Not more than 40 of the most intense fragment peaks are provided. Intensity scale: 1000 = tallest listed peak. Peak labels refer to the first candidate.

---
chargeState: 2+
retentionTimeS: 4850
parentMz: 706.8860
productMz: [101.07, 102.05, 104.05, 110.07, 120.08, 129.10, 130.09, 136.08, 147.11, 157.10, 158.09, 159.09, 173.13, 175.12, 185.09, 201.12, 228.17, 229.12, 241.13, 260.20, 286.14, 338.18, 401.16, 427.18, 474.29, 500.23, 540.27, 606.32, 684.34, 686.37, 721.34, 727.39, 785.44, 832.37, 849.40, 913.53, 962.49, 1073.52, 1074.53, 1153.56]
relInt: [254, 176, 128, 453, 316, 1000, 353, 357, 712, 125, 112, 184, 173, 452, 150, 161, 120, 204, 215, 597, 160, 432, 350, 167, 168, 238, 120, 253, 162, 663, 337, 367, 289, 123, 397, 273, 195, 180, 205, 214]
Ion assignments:
- 129.10: y1-H2O
- 130.09: y1-NH3
- 147.11: y1
- 260.20: y2
- 286.14: b3
- 401.16: b4
- 427.18: internal PDVD
- 474.29: y4
- 500.23: b5
- 540.27: internal PDVDI
- 686.37: y6
- 727.39: b7
- 785.44: y7
- 913.53: y8
- 1153.56: b11
Ranking:
1) GDIDVKVPDVDIK (0.99)
Precursor mass error: +1.1 ppm
Matched intensity: 49%
Protein match: AHNAK nucleoprotein (AHNAK, A0A671VWS5)
Protein's organism: Sparus aurata

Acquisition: The sample was obtained from Sparus aurata. The sample: material: skin mucus; treatment: hypoxia. Cleaved with trypsin. Acquisition was done on Q Exactive.